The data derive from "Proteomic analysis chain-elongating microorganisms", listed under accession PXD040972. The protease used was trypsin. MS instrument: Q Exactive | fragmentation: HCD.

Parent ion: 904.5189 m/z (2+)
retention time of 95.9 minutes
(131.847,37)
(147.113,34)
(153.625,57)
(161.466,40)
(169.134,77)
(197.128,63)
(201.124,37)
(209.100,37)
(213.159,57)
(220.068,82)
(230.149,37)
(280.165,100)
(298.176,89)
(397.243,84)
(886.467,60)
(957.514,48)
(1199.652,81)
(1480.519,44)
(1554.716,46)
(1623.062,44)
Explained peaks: 147.113: y1 +K; 957.514: y9; 1199.652: y11 +IE; 213.159: b2 +VI; 280.165: int. PVT-18; 298.176: int. PVT; 397.243: int. PVTV
Rank 1: VIPVTVIEAGPC(cam)VVVQK 90%
Modified residues: carbamidomethylation on C12
Calculated mass: 1807.0277 Da
Bond coverage: 4 of 16
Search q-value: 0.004
Neutral mass: 1807.023 Da